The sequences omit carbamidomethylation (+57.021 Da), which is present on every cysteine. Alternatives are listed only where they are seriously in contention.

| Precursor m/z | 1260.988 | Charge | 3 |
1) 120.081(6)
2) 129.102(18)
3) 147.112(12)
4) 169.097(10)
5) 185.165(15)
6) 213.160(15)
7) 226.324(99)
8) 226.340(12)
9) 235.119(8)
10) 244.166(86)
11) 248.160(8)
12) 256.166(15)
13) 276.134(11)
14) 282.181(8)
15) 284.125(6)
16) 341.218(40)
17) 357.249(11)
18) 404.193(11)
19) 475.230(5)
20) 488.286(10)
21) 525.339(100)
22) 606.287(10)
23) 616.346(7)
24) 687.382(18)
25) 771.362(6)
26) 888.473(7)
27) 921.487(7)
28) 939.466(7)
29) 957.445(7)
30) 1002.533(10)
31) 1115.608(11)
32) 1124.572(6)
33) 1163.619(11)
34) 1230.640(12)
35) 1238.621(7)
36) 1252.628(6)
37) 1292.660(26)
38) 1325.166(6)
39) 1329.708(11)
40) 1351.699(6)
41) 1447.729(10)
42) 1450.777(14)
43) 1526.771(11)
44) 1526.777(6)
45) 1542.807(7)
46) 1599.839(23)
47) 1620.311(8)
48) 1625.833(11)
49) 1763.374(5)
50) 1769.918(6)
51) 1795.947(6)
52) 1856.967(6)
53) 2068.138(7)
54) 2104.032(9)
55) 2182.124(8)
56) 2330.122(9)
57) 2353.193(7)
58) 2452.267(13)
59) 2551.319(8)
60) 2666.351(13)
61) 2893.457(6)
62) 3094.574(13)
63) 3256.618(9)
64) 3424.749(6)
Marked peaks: {"525.339": "y5", "244.166": "y2", "341.218": "b3", "1292.660": "b11", "1599.839": "y16", "129.102": "y1-H2O", "687.382": "b6", "256.166": "int. GVV", "185.165": "a2", "213.160": "b2", "2666.351": "b26", "2452.267": "b24", "3094.574": "y30", "1230.640": "y11", "147.112": "y1", "276.134": "int. QF", "1163.619": "b10", "404.193": "int. QFQ", "357.249": "y3", "1329.708": "y12", "1115.608": "y10", "1625.833": "b14", "488.286": "b4", "169.097": "int. AP", "606.287": "int. PHLEE", "1002.533": "y9", "3256.618": "b31", "282.181": "int. PAL", "235.119": "int. PH", "2551.319": "b25", "1620.311": "b31-NH3²⁺", "2182.124": "b20", "2353.193": "b23", "888.473": "y8", "921.487": "b8", "616.346": "b5", "1542.807": "y15", "1856.967": "y19", "120.081": "imm F", "284.125": "int. DPA", "1325.166": "b26-NH3²⁺", "1526.777": "b13", "2893.457": "b28", "1795.947": "b16", "3424.749": "b33", "475.230": "int. QFQA"}
Proposed sequence: LVQFQAPHLEEPHVGLESGIGGGVVDLNTFDPALPK
Assignment confidence: very strong
Modifications: none | Chemical formula: C172H266N44O52 | Monoisotopic mass: 3779.9523 Da | Bond coverage: 24 of 35 | Source protein: Oxaloacetate tautomerase Fahd2a, mitochondrial (Fahd2a, B2RYW9) | Position in protein: 29-64

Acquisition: The sample analysed here came from Rattus norvegicus. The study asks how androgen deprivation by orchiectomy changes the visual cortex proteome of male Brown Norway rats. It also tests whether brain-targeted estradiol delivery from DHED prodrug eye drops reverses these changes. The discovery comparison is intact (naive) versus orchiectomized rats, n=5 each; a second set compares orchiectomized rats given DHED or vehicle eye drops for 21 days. Conditions of this sample: strain: Brown Norway; material: visual cortex; treatment: orchiectomy. The digest was prepared with trypsin. The spectra were recorded on Orbitrap Exploris 480.